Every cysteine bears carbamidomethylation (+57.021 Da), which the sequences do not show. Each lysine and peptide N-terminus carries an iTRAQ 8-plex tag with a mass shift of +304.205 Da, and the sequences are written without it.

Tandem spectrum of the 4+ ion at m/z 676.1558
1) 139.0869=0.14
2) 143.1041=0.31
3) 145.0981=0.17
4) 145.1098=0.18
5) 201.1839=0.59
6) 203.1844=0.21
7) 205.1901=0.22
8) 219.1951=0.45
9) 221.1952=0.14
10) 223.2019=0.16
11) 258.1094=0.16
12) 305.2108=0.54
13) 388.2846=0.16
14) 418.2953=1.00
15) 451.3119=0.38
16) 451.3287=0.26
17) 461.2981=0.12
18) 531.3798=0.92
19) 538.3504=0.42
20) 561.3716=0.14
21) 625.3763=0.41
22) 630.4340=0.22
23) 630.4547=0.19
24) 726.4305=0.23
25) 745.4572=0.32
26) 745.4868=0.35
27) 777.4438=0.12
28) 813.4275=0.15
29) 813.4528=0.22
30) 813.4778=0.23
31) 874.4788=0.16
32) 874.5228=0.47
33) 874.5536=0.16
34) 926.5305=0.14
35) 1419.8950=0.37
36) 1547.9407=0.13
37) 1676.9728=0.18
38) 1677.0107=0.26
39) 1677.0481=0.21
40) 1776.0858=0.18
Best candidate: IIVDELKQEVISTSSK
Probability correct: 0.99
Not ruled out: none
Modifications: only the fixed ones
Calculated monoisotopic mass: 2700.6041 Da
Mass error: -3.7 ppm
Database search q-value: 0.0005
Source protein: Small ribosomal subunit protein RACK1 (RACK1, A0ABI7Z9T3)
Location: 386-401
Neutral mass: 2700.594 Da
Residues whose order the peaks leave open: L6-K7
Peaks accounted for:
451.3119 y1
538.3504 y2
625.3763 y3
726.4305 y4
813.4528 y5
926.5305 y6
418.2953 b1
531.3798 b2
630.4547 b3
745.4868 b4
874.5228 b5
1419.8950 b7
1547.9407 b8
1677.0107 b9
1776.0858 b10
258.1094 QE internal
305.2108 intact tag

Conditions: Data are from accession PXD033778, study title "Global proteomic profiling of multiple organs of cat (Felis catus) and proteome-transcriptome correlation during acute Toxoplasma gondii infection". The analysed material came from Felis catus. For digestion, trypsin was used. Measured on TripleTOF 5600.